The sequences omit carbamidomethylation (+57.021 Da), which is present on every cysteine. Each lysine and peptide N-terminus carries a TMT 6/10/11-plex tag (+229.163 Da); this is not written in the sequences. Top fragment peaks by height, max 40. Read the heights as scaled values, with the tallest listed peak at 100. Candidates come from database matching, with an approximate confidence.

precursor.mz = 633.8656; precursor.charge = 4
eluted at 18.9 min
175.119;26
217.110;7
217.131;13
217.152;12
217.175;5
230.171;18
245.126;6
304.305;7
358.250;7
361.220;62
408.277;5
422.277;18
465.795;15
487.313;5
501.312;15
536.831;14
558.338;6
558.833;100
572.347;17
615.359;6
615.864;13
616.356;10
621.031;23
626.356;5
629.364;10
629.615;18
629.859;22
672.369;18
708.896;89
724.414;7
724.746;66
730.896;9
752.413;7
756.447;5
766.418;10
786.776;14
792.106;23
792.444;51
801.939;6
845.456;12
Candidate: KQQSAAASADSKPVDVSR, probability 99%
PTMs: only the fixed ones; Monoisotopic mass: 2531.4276 Da; Precursor error: +2.2 ppm; Matched intensity: 76%; Bonds covered: 12 of 17; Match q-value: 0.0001; Source protein: Aminoacyl tRNA synthetase complex-interacting multifunctional protein 1 (Aimp1, Q4G079); Position in protein: 146-163; Taxon: Rattus norvegicus; Precursor neutral mass: 2531.433 Da; Order not shown by the fragments: K1-Q2, A9-D10, P13-D15, V16-S17
Annotation:
| m/z | ion |
|---|---|
| 558.833 | y8 2+ |
| 708.896 | b10 2+ |
| 724.746 | b15 3+ |
| 361.220 | y3 |
| 175.119 | y1 |
| 621.031 | b12 3+ |
| 672.369 | y6 |
| 230.171 | intact tag |
| 629.615 | prec-NH3 4+ |
| 422.277 | b3 2+ |
| 572.347 | b7 2+ |
| 501.312 | b5 2+ |
| 465.795 | b4 2+ |
| 786.776 | b17 3+ |
| 536.831 | b6 2+ |
| 615.864 | b8 2+ |
| 845.456 | y15 2+ |
| 629.364 | prec-H2O 4+ |
| 766.418 | y13 2+ |
| 730.896 | y12 2+ |
| 358.250 | b2 2+ |
| 752.413 | b11 2+ |
| 801.939 | y14 2+ |
| 245.126 | y2-NH3 |

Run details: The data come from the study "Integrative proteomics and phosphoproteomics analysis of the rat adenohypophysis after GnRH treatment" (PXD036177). Sampled organism(s): Rattus norvegicus. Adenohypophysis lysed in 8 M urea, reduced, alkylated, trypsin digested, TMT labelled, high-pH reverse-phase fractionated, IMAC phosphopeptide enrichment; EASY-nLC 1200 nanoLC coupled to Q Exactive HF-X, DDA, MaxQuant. The proteins underwent trypsin digestion. MS2 fragmentation method: HCD.